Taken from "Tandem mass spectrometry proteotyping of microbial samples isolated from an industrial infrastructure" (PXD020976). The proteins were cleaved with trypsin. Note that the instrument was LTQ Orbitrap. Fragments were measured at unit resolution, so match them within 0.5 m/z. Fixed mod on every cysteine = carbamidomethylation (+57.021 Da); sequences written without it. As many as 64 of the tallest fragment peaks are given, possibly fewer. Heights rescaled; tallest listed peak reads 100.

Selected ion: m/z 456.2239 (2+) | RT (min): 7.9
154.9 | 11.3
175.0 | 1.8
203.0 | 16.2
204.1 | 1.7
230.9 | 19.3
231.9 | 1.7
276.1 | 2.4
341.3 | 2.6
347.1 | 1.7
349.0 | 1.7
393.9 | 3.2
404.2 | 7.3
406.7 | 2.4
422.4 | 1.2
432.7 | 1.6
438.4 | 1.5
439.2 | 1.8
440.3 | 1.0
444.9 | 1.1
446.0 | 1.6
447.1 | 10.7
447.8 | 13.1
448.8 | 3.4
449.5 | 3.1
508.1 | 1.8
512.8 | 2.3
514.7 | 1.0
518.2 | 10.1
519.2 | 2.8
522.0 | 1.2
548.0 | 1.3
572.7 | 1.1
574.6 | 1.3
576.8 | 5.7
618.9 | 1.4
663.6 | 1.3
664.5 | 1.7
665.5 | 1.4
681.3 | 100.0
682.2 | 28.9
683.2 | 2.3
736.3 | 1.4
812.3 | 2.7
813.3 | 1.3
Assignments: 276.1 (y2); 404.2 (y4); 518.2 (y5); 681.3 (y6); 341.3 (y6++); 812.3 (y7); 406.7 (y7++); 230.9 (b2); 203.0 (a2); 447.1 (parent-H2O++); 519.2 (y5 iso1); 682.2 (y6 iso1); 813.3 (y7 iso1)
Peptide call: VMYNGATR (confident, 99%)
PTMs: none
Elemental formula: C38H62N12O12S
Monoisotopic mass: 910.4331 Da
Intensity explained: 73%
Backbone bonds with an ion: 5 of 7
Protein match: 2-methyl-1,2-propanediol dehydrogenase (mpdB, A0A2P4RMC6)
Neutral mass: 910.433 Da
Order not shown by the fragments: G5-A6, T7-R8